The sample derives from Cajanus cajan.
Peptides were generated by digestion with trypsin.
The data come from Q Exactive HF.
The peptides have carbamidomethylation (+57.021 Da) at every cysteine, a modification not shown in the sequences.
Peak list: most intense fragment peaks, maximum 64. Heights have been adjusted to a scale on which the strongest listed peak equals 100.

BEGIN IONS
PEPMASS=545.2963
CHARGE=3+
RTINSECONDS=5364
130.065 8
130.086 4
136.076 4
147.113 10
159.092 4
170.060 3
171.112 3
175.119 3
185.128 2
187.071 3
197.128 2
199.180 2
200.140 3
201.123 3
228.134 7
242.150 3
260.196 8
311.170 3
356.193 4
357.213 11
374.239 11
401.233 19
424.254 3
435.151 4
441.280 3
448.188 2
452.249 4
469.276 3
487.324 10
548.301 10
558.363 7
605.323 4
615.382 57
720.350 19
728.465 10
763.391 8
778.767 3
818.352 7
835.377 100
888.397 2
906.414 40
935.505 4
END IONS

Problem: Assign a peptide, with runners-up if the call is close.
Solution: RLMFGDDALGALNLK [99%]

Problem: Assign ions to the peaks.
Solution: 130.09 is y1-NH3; 147.11 is y1; 171.11 is internal-LG; 185.13 is internal-AL; 187.07 is internal-DA; 200.14 is internal-LN-CO; 201.12 is b3(2+); 228.13 is internal-LN; 242.15 is internal-ALG; 260.20 is y2; 356.19 is internal-GALN; 357.21 is y3-NH3; 374.24 is y3; 401.23 is b3; 435.15 is internal-FGDD; 487.32 is y4; 548.30 is b4; 558.36 is y5; 605.32 is b5; 615.38 is y6; 720.35 is b6; 728.47 is y7; 818.35 is b7-NH3; 835.38 is b7; 888.40 is b8-H2O; 906.41 is b8